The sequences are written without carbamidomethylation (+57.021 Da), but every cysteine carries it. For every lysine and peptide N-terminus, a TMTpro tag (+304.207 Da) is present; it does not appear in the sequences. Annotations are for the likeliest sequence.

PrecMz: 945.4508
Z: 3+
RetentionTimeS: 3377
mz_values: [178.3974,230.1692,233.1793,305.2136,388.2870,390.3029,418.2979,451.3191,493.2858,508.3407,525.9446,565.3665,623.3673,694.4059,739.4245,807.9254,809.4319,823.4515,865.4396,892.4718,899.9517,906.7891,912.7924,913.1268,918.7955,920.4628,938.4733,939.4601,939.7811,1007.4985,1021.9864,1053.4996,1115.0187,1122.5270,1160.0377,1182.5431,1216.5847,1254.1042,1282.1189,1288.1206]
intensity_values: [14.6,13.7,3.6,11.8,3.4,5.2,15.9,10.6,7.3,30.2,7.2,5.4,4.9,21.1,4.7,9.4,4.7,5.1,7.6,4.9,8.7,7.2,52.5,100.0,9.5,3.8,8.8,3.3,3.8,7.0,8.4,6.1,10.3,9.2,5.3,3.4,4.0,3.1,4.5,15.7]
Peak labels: y1 +K (451.3191), y2 +G (508.3407), y3 +D (623.3673), y5 +DA (809.4319), y6 +E (938.4733), y7 +D (1053.4996), y8 +E (1182.5431), y9++ +K (807.9254), y10++ +D (865.4396), b1 +L (418.2979), b2 +F (565.3665), b3 +E (694.4059), b4 +E (823.4515), y6-H2O (920.4628), y15-H3PO4++ (1160.0377), b5-H3PO4 (892.4718), b6-H3PO4 (1007.4985), b7-H3PO4 (1122.5270), b10-H3PO4++ (899.9517), b12-H3PO4++ (1021.9864), b14-H3PO4++ (1115.0187), a1 (390.3029), precursor-H3PO4+++ (912.7924), precursor-NH3+++ (939.7811), cleaved tag (305.2136), precursor-H3PO4+++ iso1 (913.1268)
Hits:
* LFEES(+79.97)DDKEDEDADGK | confident
Modified residues: phosphorylation on S5 | Error: -2.1 ppm | Matched intensity: 78% | Bond coverage: 13 of 15 | Observed mass: 2833.331 Da | Order not fixed by the main ion series: S5-D6, D12-A13

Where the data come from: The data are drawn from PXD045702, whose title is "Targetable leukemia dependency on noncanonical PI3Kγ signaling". Source organism: Homo sapiens. Digestion enzyme: trypsin. Spectra from Orbitrap Fusion Lumos, fragmentation method HCD.